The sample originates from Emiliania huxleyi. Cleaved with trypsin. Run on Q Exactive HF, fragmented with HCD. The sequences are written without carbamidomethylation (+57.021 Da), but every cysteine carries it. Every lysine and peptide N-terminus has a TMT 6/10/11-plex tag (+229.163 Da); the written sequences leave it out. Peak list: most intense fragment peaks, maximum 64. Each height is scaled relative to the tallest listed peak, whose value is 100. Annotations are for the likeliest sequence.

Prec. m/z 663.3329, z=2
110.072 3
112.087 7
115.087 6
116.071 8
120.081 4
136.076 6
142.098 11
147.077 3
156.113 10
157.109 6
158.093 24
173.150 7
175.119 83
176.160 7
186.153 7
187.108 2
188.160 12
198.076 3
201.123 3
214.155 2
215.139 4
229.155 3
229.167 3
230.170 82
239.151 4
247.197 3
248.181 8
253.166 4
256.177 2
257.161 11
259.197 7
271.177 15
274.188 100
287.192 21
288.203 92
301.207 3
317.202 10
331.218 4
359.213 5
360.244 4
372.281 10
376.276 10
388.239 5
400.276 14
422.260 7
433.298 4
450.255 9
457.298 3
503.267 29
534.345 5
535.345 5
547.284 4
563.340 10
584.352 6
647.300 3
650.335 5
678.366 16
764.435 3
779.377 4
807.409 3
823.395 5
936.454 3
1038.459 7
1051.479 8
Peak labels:
mz,ion
288.20,y2
175.12,y1
230.17,tag ion
503.27,b3
158.09,y1-NH3
271.18,y2-NH3
317.20,b1
1038.46,b8
112.09,R-NH3 immonium
157.11,y1-H2O
388.24,b2
650.34,b4
823.40,y7
779.38,b5
120.08,F immonium
547.28,y5
360.24,a2
Match: SADFEGSDLR (very high)
Molecular formula: C53[13C]4H89N14[15N]O21
Calculated mass: 1324.6462 Da
Mass error: +3.8 ppm
Share of listed intensity explained: 50%
Backbone bonds with an ion: 7 of 9
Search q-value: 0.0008
Protein match: Pentapeptide repeat-containing protein (EMIHUDRAFT_194264, R1G137)
Residues: 157-166
Order not shown by the fragments: G6-D8